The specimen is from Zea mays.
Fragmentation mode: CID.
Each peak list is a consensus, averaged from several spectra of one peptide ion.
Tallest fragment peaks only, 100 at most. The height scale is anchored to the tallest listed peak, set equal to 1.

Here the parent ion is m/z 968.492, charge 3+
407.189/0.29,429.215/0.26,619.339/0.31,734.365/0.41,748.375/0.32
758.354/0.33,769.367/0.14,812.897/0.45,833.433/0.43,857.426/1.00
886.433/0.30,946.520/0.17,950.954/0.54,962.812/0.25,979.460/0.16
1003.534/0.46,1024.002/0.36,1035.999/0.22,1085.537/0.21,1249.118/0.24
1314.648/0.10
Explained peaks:
407.189	y3+
619.339	y5+
734.365	y6+
833.433	y7+
946.520	y8+
1003.534	y9+
769.367	y13++
1024.002	y18++
758.354	b7+
857.426	b8+
429.215	b8++
748.375	b14++
812.897	b15++
886.433	b16++
950.954	b17++
979.460	b18++
1035.999	b19++
1085.537	b20++
1249.118	b23++
962.812	p-NH3+++
ID: HHNAAVQVPIGLEEEFEGLVDLVEMK 90%
Molecular formula: C129H203N33O41S
Calculated monoisotopic mass: 2902.4535 Da
Intensity explained: 99%
Bonds covered: 12 of 25
Residues whose order the peaks leave open: H1-Q7, P9-E13, L22-V23, E24-K26